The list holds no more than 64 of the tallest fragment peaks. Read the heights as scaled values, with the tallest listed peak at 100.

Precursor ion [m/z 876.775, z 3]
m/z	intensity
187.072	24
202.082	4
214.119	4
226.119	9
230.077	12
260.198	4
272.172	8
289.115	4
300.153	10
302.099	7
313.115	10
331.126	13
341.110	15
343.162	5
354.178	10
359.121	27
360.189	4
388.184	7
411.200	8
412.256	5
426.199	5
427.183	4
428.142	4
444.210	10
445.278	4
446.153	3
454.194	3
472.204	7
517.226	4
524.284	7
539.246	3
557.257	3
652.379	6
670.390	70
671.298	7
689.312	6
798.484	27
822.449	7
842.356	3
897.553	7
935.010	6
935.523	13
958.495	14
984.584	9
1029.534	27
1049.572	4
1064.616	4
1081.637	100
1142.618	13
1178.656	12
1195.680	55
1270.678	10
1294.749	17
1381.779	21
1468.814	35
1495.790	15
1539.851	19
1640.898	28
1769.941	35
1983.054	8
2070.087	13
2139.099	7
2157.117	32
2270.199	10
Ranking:
1. GDGEISSNVETASSVNPSVKPQNAIK: near certain
PTMs: none | Molecular formula: C109H182N32O43 | Intensity explained: 80% | Bonds covered: 20 of 25 | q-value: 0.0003 | Protein match: ADP-ribosylation factor guanine nucleotide-exchange factor SEC7 (SEC7, P11075) | Protein positions: 13-38 | Protein's organism: Saccharomyces cerevisiae | Precursor neutral mass: 2627.303 Da | Order not shown by the fragments: G1-G3, P21-Q22, N23-A24, I25-K26
What each peak is: internal GE at 187.072 | a3 at 202.082 | internal NV at 214.119 | internal PQ at 226.119 | b3 at 230.077 | y2 at 260.198 | internal SSN at 289.115 | internal GEI at 300.153 | internal DGE at 302.099 | a4 at 331.126 | b4-18 at 341.110 | internal NVE at 343.162 | b4 at 359.121 | internal SSNV at 388.184 | internal PQNA at 411.200 | internal PSVK at 412.256 | a5 at 444.210 | y4 at 445.278 | b5-18 at 454.194 | b5 at 472.204 | internal PQNAI at 524.284 | y6 at 670.390 | y7 at 798.484 | b9-17 at 842.356 | y8 at 897.553 | y18^2 at 935.010 | y9 at 984.584 | y10-17 at 1064.616 | y10 at 1081.637 | y11-17 at 1178.656 | y11 at 1195.680 | y12 at 1294.749 | y13 at 1381.779 | y14 at 1468.814 | y15 at 1539.851 | y16 at 1640.898 | y17 at 1769.941 | y19 at 1983.054 | y20 at 2070.087 | y21-18 at 2139.099 | y21 at 2157.117 | y22 at 2270.199

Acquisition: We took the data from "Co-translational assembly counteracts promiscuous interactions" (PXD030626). The sample was obtained from Saccharomyces cerevisiae. Sample details: material: affinity pull-down eluate. Proteins were cut into peptides with trypsin. Mass spectrometer: Orbitrap Fusion Lumos. The peak lists were processed by MaxQuant, which moves fragments of known charge to their 1+ m/z.